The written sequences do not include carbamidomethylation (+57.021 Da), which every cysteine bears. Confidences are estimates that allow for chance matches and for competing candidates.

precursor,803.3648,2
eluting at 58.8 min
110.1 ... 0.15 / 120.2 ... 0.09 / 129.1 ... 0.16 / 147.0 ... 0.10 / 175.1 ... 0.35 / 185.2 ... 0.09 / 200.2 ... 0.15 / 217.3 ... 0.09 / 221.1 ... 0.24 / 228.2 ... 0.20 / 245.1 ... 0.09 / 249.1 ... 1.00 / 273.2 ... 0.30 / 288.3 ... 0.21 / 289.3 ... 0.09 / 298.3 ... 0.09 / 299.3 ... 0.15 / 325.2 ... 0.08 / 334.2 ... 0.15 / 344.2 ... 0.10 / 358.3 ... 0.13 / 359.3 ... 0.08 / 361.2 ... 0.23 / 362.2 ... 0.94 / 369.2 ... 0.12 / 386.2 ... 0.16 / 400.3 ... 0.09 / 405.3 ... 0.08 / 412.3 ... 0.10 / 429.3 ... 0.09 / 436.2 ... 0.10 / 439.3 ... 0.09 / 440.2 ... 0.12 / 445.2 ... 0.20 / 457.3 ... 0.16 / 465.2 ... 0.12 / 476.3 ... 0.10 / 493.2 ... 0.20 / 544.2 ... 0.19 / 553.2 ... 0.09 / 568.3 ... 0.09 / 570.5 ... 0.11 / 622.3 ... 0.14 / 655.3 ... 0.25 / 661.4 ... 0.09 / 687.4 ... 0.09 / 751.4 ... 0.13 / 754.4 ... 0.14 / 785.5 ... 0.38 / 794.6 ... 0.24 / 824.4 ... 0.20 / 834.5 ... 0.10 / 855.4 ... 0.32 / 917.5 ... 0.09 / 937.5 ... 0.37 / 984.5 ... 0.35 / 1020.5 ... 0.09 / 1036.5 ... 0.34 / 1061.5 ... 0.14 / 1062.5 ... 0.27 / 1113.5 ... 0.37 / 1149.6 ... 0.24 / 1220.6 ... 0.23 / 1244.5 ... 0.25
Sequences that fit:
  [Gln->pyro-Glu]-QHLMEETVSYTER - 0.99
Monoisotopic mass: 1604.7141 Da | Precursor mass error: +0.6 ppm | Backbone bonds with an ion: 10 of 12 | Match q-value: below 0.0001 | Residues whose order the peaks leave open: Q1-H2, T11-E12
Fragment assignments:
175.1 y1
405.3 y3
568.3 y4
655.3 y5
754.4 y6
855.4 y7
984.5 y8
1113.5 y9
1244.5 y10
249.1 b2
362.2 b3
493.2 b4
622.3 b5
751.4 b6
344.2 b3-H2O
221.1 a2
334.2 a3
465.2 a4
824.4 a7
476.3 b4-NH3 or b8^2+
794.6 prec-H2O^2+
110.1 immonium H

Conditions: The sample was taken from Salmonella phage SPN3US. Proteolysis was carried out with trypsin. The peptides were measured on Orbitrap Fusion Lumos. Fragment masses are of low resolution, good to about 0.5 m/z.